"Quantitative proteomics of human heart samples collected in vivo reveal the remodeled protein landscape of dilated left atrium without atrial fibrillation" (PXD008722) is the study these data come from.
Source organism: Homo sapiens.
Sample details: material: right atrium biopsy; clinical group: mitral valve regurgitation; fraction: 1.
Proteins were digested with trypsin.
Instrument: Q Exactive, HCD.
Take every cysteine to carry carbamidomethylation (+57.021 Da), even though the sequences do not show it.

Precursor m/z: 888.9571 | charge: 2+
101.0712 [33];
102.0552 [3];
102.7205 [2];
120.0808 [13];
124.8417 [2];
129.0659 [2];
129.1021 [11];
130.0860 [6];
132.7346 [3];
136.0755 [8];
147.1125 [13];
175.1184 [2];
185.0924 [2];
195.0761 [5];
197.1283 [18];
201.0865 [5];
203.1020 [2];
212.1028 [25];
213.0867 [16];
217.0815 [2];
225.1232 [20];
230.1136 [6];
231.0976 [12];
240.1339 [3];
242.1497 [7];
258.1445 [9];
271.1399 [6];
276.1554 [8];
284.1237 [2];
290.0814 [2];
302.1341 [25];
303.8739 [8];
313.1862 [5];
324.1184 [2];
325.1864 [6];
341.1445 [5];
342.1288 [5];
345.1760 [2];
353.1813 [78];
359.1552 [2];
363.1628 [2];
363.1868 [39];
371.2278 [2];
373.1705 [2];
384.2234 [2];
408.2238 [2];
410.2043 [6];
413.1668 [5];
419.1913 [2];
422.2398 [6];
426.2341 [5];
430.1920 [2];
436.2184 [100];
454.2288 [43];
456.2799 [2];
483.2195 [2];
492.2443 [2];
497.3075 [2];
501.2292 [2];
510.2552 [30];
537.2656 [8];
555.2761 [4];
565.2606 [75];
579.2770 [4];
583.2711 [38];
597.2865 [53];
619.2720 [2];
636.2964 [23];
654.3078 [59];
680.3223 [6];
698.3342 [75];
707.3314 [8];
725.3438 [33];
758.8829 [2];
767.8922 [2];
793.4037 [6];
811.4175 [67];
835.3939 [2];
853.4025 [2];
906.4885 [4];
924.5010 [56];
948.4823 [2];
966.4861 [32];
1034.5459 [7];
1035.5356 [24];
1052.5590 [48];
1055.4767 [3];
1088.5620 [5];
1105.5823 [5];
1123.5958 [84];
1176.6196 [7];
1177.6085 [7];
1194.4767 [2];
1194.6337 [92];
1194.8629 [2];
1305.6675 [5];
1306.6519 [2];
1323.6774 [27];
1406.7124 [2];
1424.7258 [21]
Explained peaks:
y1 147.1125
y2 276.1554
y3 363.1868
y4 510.2552
y5 597.2865
y6 698.3342
y7 811.4175
y8 924.5010
y9 1052.5590
y10 1123.5958
y11 1194.6337
y12 1323.6774
y13 1424.7258
b2 225.1232
b3 353.1813
b4 454.2288
b5 583.2711
b6 654.3078
b7 725.3438
b8 853.4025
b9 966.4861
y1-H2O 129.1021
y1-NH3 130.0860
y2-H2O 258.1445
y3-H2O 345.1760
y4-H2O 492.2443
y5-H2O 579.2770
y6-H2O 680.3223
y7-H2O 793.4037
y8-H2O 906.4885
y9-H2O 1034.5459
y9-NH3 1035.5356
y10-H2O 1105.5823
y11-H2O 1176.6196
y11-NH3 1177.6085
y12-H2O 1305.6675
y12-NH3 1306.6519
y13-H2O 1406.7124
y14-H2O²⁺ 767.8922
b4-H2O 436.2184
b5-H2O 565.2606
b6-H2O 636.2964
b7-H2O 707.3314
b8-H2O 835.3939
b9-H2O 948.4823
a2 197.1283
a3 325.1864
a4 426.2341
a5 555.2761
int(EA) 201.0865
int(TE-CO) 203.1020
int(QT-H2O) 212.1028
int(TE-H2O) 213.0867
int(SE) 217.0815
int(QT) 230.1136
int(TE) 231.0976
int(IQ) 242.1497
int(AAQ) 271.1399
int(TEA-H2O) 284.1237
int(TEA) 302.1341
int(AQL) 313.1862
int(QTE-H2O) 341.1445
int(QTE) 359.1552
int(TEAA) 373.1705
int(AAQL) 384.2234
int(QTEA) 430.1920
int(QLLT) 456.2799
imm Q 101.0712
imm E 102.0552
imm F 120.0808
Possible identities:
  (pyro)-QIQTEAAQLLTSFSEK 0.99
Mods: cyclisation to pyroglutamate on the N-terminus | Chemical formula: C78H125N19O28 | Theoretical neutral mass: 1775.8941 Da | Matched intensity: 94% | Cleavages seen: 14 of 15 | Observed mass: 1775.900 Da